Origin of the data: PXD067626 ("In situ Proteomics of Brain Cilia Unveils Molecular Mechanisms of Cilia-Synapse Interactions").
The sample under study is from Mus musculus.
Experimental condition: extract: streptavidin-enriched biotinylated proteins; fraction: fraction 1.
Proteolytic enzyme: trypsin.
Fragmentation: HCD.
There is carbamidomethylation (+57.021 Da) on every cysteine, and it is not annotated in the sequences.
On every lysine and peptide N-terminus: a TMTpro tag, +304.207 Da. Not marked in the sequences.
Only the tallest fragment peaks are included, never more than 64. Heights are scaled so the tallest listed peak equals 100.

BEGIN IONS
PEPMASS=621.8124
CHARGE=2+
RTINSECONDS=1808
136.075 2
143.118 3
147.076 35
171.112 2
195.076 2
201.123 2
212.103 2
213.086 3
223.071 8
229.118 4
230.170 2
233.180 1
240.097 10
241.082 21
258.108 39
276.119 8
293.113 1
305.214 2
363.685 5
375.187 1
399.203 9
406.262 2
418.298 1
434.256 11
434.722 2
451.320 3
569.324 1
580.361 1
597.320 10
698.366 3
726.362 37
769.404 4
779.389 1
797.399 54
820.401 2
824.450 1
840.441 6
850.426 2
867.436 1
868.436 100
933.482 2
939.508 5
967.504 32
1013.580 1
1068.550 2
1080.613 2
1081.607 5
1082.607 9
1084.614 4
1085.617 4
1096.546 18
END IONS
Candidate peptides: {"EYEAAVEQ": "99%"}
Elemental formula: C48[13C]7H84N10[15N]2O20
Theoretical neutral mass: 1241.6100 Da
Mass error: +0.2 ppm
Backbone bonds with an ion: 7 of 7
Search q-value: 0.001
Species: Mus musculus
Residues the ladder does not order: none
Ions assigned:
868.436  b5
797.399  b4
258.108  y2-18
726.362  b3
147.076  y1
967.504  b6
1096.546  b7
434.256  b1
597.320  b2
276.119  y2
840.441  a5
939.508  a6
229.118  int. VE
769.404  a4
698.366  a3
143.118  int. AV-28
201.123  int. VE-28
136.075  imm Y
305.214  whole tag
850.426  b5-18
1068.550  a7
171.112  int. AV
406.262  a1
375.187  y3
293.113  int. YE
569.324  a2
779.389  b4-18